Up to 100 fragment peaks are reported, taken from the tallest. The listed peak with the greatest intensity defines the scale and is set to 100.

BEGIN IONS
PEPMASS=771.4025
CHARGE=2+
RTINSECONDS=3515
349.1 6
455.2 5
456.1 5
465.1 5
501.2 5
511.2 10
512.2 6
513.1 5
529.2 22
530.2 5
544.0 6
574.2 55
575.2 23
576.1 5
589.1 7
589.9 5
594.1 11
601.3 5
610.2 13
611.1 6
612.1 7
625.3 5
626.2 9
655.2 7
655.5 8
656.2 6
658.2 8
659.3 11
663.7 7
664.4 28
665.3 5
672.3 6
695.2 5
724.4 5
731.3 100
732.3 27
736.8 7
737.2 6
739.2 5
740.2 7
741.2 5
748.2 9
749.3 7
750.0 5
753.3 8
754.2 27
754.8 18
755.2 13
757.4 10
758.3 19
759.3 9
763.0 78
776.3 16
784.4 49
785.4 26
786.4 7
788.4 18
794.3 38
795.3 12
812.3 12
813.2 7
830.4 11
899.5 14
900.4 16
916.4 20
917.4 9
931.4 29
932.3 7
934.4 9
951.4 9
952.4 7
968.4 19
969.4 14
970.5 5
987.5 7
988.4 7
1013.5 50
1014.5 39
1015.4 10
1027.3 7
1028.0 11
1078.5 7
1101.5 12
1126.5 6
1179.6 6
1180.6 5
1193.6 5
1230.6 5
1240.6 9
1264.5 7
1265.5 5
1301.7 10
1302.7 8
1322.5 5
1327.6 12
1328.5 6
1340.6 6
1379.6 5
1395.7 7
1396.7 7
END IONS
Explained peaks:
* 349.1 = y3
* 574.2 = y5
* 784.4 = y7
* 899.5 = y8
* 1013.5 = y9
* 1126.5 = y10
* 1240.6 = y11
* 1327.6 = y12
* 664.4 = y12²⁺
* 529.2 = b5
* 758.3 = b7
* 968.4 = b9
* 1193.6 = b11
* 1264.5 = b12
* 1395.7 = b13
* 511.2 = b5-H2O
* 625.3 = b6-H2O
* 626.2 = b6-NH3
* 951.4 = b9-NH3
* 501.2 = a5
* 530.2 = b5+i
* 575.2 = y5+i
* 759.3 = b7+i
* 785.4 = y7+i
* 952.4 = b9-NH3+i
* 969.4 = b9+i
* 1014.5 = y9+i
* 1265.5 = b12+i
* 1328.5 = y12+i
Best hit: TLSNINDPLPQAMK 0.99
Chemical formula: C66H112N18O22S
Calculated monoisotopic mass: 1540.7919 Da
Intensity explained: 37%
Backbone bonds with an ion: 10 of 13
Order not fixed by the main ion series: T1-L2, P8-L9, P10-Q11

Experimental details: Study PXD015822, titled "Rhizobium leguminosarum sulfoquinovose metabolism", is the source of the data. The sample was taken from Rhizobium cf. leguminosarum. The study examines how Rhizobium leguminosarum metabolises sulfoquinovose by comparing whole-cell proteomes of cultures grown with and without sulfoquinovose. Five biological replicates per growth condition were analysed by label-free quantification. Sample conditions: material: whole cell lysate; treatment: sulfoquinovose. Proteins were cut into peptides with trypsin. MS2 spectra: CID, acquired on LTQ Orbitrap Elite. Fragment m/z values are accurate only to about 0.5.